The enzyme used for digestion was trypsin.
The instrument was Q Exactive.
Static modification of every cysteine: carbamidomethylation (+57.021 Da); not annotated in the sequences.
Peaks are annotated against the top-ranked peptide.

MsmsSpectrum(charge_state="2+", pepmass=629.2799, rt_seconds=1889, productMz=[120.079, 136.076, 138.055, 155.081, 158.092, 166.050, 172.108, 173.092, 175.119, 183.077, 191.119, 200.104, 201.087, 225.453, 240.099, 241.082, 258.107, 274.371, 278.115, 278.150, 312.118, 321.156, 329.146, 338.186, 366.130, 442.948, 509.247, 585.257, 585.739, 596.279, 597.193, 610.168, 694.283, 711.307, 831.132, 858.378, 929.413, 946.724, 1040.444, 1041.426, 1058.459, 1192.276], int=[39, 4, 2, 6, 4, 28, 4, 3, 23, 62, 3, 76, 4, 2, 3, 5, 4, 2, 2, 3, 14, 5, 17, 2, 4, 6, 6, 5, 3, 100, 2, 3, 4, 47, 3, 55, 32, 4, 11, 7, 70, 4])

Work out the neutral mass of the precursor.
1256.545 Da, obtained as 2 × (m/z − 1.00728).

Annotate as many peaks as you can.
y1 175.119; y2 338.186; y4 509.247; y5 596.279; y6 711.307; y7 858.378; y8 929.413; y9 1058.459; b2 200.104; b3 329.146; y1-NH3 158.092; y2-NH3 321.156; y6-NH3 694.283; y9-H2O 1040.444; y9-NH3 1041.426; b2-NH3 183.077; b3-NH3 312.118; a2 172.108; int EA-CO 173.092; int EA 201.087; int QE-H2O 240.099; int QE 258.107; int NY 278.115; immonium F 120.079; immonium Y 136.076

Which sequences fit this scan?
AQEAFDSGNYR
Probability correct: 99%
Could also be: n/a

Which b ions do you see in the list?
b2 and b3.